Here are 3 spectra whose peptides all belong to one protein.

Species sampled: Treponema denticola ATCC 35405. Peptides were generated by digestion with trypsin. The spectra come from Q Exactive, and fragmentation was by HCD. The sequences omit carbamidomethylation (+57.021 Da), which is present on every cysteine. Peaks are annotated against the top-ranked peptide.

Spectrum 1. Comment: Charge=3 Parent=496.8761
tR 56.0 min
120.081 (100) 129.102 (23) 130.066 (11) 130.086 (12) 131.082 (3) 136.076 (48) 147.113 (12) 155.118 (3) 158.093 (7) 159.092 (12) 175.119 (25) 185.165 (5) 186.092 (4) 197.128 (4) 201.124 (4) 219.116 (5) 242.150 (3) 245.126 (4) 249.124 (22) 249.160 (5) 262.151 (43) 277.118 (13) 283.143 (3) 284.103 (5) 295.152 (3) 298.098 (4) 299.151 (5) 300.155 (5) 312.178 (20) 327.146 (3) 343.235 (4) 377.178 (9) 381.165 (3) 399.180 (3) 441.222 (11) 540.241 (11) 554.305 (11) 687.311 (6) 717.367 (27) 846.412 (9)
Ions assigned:
- F immonium, 120.08
- Y immonium, 136.08
- y1-NH3, 158.09
- W immonium, 159.09
- y1, 175.12
- y2-NH3, 245.13
- y2, 262.15
- int. HC, 298.10
- y3, 377.18
- b3-H2O, 381.17
- b3, 399.18
- y4, 540.24
- y5, 687.31
Potential peptides:
1. NFHCGWFYDSR [high, 99%]

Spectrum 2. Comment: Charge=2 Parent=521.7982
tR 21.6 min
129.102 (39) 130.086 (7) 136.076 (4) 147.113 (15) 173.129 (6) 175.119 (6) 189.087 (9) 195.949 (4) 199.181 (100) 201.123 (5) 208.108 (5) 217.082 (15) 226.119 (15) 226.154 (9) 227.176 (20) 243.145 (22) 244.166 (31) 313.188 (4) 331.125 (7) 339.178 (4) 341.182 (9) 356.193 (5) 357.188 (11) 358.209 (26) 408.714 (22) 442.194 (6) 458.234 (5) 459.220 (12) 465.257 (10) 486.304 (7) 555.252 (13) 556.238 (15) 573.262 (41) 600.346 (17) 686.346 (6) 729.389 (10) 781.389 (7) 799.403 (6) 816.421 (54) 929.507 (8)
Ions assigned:
- y1-H2O, 129.10
- y1-NH3, 130.09
- y1, 147.11
- int. LS-CO, 173.13
- int. SE-CO, 189.09
- a2, 199.18
- int. LS, 201.12
- int. SE, 217.08
- y2-H2O, 226.15
- b2, 227.18
- int. NK, 243.15
- y2, 244.17
- int. SEN, 331.13
- y3-NH3, 341.18
- y6-H2O²⁺, 356.19
- int. NKN, 357.19
- y3, 358.21
- y7²⁺, 408.71
- int. SENK, 459.22
- y8²⁺, 465.26
- y4, 486.30
- y5, 600.35
- y6, 729.39
- y7-NH3, 799.40
- y7, 816.42
- y8, 929.51
Potential peptides:
1. LLSENKNPK [high, 99%]

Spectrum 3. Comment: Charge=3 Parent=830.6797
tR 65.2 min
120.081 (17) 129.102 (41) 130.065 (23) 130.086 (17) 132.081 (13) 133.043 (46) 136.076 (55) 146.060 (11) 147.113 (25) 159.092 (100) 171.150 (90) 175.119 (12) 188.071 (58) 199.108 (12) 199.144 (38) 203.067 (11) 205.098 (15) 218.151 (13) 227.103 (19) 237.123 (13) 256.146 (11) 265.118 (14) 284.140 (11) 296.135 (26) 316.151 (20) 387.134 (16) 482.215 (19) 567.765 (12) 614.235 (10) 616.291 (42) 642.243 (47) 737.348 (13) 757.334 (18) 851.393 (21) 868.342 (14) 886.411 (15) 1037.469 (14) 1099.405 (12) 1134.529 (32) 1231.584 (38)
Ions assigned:
- F immonium, 120.08
- y1-H2O, 129.10
- y1-NH3, 130.09
- C(cam) immonium, 133.04
- y1, 147.11
- W immonium, 159.09
- int. PE-CO, 199.11
- y2, 218.15
- int. PE, 227.10
- int. PW-CO, 256.15
- int. PW, 284.14
- b3, 296.14
- int. CPE, 387.13
- b4, 482.22
- y9²⁺, 567.77
- y10²⁺, 616.29
- b5, 642.24
- y6, 737.35
- int. PPWNFD, 757.33
- y7, 851.39
- b7, 868.34
- y8, 1037.47
- b9, 1099.41
- y9, 1134.53
- y10, 1231.58
Potential peptides:
1. TGHWCPECACPPWNFDEQAK [fairly high, 90%]

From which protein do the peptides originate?
Conserved domain protein (TDE_1038, Q73NW4).

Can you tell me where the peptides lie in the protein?
NFHCGWFYDSR (279-289), LLSENKNPK (375-383), TGHWCPECACPPWNFDEQAK (467-486).

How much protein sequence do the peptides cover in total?
The peptides cover 40 of the 523 residues, i.e. 8%.